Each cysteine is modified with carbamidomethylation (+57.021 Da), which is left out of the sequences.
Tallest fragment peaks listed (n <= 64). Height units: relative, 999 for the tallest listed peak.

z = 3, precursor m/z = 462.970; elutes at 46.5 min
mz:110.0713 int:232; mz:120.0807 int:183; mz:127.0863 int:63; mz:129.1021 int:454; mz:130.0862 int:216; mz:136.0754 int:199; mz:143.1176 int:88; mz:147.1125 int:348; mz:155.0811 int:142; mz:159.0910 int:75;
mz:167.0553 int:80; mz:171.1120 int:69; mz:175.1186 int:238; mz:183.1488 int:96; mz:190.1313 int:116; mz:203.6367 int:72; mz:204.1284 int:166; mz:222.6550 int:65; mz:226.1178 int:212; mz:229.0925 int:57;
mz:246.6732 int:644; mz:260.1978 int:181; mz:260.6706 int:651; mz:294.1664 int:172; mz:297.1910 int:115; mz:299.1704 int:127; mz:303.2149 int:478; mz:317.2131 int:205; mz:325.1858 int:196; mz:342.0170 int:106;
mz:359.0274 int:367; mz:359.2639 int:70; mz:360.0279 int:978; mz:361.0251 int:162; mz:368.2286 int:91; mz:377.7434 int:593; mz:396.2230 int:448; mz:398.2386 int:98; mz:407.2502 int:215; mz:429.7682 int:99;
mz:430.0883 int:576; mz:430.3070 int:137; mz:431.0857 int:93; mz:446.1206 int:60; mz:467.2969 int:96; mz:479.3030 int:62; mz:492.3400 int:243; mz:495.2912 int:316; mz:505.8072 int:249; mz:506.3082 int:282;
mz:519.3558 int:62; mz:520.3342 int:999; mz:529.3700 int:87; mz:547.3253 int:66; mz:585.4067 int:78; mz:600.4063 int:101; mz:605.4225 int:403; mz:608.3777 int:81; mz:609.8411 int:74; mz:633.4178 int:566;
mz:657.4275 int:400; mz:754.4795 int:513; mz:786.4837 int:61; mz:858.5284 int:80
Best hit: HRIIIPGAVAVLK
Confidence in the match: 99%
Molecular formula: C65H115N19O14 | Calculated monoisotopic mass: 1385.8871 Da | Matched intensity: 61% | Bond coverage: 11 of 12 | Organism: Moorella thermoacetica | Precursor neutral mass: 1385.888 Da | Residues the ladder does not order: H1-R2
Fragment annotation: 110.0713 = imm. H, 127.0863 = int. PG-CO, 129.1021 = y1-H2O, 130.0862 = y1-NH3, 143.1176 = int. AV-CO, 147.1125 = y1, 155.0811 = int. PG, 171.1120 = int. AV, 204.1284 = b3++, 226.1178 = int. PGA, 260.1978 = y2, 260.6706 = b4++, 294.1664 = b2, 299.1704 = int. GAVA, 317.2131 = b5++, 325.1858 = int. PGAV, 359.2639 = y3, 377.7434 = y8++, 396.2230 = int. PGAVA, 407.2502 = b3, 429.7682 = b8++, 479.3030 = b9++, 492.3400 = a4, 495.2912 = int. PGAVAV, 506.3082 = b10-NH3++, 520.3342 = b4, 529.3700 = y5, 600.4063 = y6, 605.4225 = a5, 633.4178 = b5, 657.4275 = y7, 754.4795 = y8, 858.5284 = b8

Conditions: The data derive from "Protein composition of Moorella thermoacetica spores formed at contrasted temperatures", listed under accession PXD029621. This sample is of Moorella thermoacetica ATCC 39073 origin. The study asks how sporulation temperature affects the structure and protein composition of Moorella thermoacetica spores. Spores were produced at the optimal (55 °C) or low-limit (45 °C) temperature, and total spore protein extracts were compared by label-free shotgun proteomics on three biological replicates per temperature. Digestion: trypsin. Instrument: Exactive Plus, HCD.